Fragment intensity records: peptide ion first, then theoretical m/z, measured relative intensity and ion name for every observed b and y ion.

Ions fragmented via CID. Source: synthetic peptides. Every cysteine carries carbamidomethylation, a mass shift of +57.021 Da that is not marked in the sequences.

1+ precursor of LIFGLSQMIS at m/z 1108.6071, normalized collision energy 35
[544.349, 3] = b5
[631.381, 3] = b6
[735.371, 1] = y7
[759.440, 14] = b7
[882.439, 9] = y8
[890.480, 64] = b8
[1003.565, 100] = b9

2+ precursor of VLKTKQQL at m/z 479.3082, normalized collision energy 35
[213.160, 17] = b2
[260.160, 4] = y2
[341.255, 7] = b3
[349.732, 4] = b6++
[373.232, 100] = y6++
[388.219, 5] = y3
[413.761, 16] = b7++
[429.774, 47] = y7++
[442.302, 9] = b4
[516.314, 11] = y4
[570.397, 7] = b5
[617.362, 63] = y5
[698.456, 8] = b6
[745.457, 70] = y6
[858.541, 3] = y7

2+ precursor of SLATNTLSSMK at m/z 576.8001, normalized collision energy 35
[201.123, 24] = b2
[272.160, 15] = b3
[278.153, 2] = y2
[365.185, 9] = y3
[373.208, 7] = b4
[390.700, 4] = y7++
[441.223, 2] = y8++
[452.217, 41] = y4
[476.742, 46] = y9++
[487.251, 11] = b5
[533.284, 7] = y10++
[565.301, 17] = y5
[588.299, 7] = b6
[666.349, 28] = y6
[701.383, 13] = b7
[780.392, 24] = y7
[788.415, 7] = b8
[875.447, 4] = b9
[881.440, 41] = y8
[952.477, 100] = y9
[1006.487, 9] = b10

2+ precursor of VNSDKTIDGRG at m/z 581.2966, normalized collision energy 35
[214.119, 13] = b2
[232.140, 3] = y2
[289.162, 100] = y3
[301.151, 3] = b3
[373.711, 7] = y7++
[404.189, 20] = y4
[416.178, 14] = b4
[431.225, 4] = y8++
[437.219, 1] = b8++
[465.730, 11] = b9++
[474.741, 36] = y9++
[517.273, 28] = y5
[531.762, 48] = y10++
[543.781, 17] = b10++
[544.273, 14] = b5
[618.321, 54] = y6
[645.320, 9] = b6
[746.416, 28] = y7
[758.404, 6] = b7
[861.442, 15] = y8
[873.431, 78] = b8
[930.453, 4] = b9
[948.474, 18] = y9
[1062.517, 1] = y10

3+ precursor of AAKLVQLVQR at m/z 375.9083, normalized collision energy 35
[143.081, 8] = b2
[175.119, 5] = y1
[201.627, 24] = y3++
[242.168, 4] = b5++
[258.169, 17] = y4++
[271.176, 9] = b3
[303.178, 75] = y2
[306.197, 100] = b6++
[322.198, 14] = y5++
[362.739, 43] = b7++
[384.261, 2] = b4
[402.246, 83] = y3
[412.274, 25] = b8++
[428.274, 4] = y7++
[476.303, 5] = b9++
[483.329, 24] = b5
[492.322, 50] = y8++
[515.330, 88] = y4
[527.840, 28] = y9++
[611.388, 24] = b6
[643.389, 2] = y5
[724.472, 17] = b7

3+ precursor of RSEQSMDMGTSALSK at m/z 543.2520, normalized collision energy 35
[187.095, 4] = b3++
[234.145, 22] = y2
[244.140, 7] = b2
[251.124, 9] = b4++
[294.640, 9] = b5++
[303.676, 4] = y6++
[332.187, 4] = y7++
[347.229, 11] = y3
[360.161, 33] = b6++
[373.183, 11] = b3
[397.707, 22] = y8++
[417.674, 40] = b7++
[418.266, 31] = y4
[455.221, 33] = y9++
[483.194, 100] = b8++
[501.242, 27] = b4
[505.298, 38] = y5
[511.705, 40] = b9++
[520.741, 36] = y10++
[562.229, 33] = b10++
[564.257, 4] = y11++
[588.274, 49] = b5
[605.745, 16] = b11++
[606.346, 31] = y6
[628.286, 11] = y12++
[641.264, 16] = b12++
[663.367, 84] = y7
[692.808, 24] = y13++
[697.806, 56] = b13++
[719.314, 44] = b6
[736.324, 9] = y14++
[741.322, 27] = b14++
[794.408, 18] = y8
[834.341, 62] = b7
[909.435, 24] = y9
[965.382, 9] = b8
[1022.403, 2] = b9

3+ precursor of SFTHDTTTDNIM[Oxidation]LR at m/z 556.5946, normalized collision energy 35
[175.119, 10] = y1
[235.108, 6] = b2
[274.665, 6] = y4++
[288.203, 26] = y2
[331.686, 10] = y5++
[389.200, 10] = y6++
[395.672, 10] = b7++
[435.238, 100] = y3
[439.724, 13] = y7++
[446.196, 10] = b8++
[473.214, 6] = b4
[490.247, 13] = y8++
[503.709, 58] = b9++
[540.771, 13] = y9++
[548.323, 58] = y4
[588.241, 3] = b5
[598.285, 3] = y10++
[617.273, 55] = b11++
[662.365, 39] = y5
[666.814, 6] = y11++
[689.289, 26] = b6
[690.790, 23] = b12++
[717.338, 26] = y12++
[747.332, 16] = b13++
[777.392, 32] = y6
[790.337, 23] = b7
[878.440, 10] = y7
[891.384, 10] = b8
[1006.411, 6] = b9
[1120.454, 6] = b10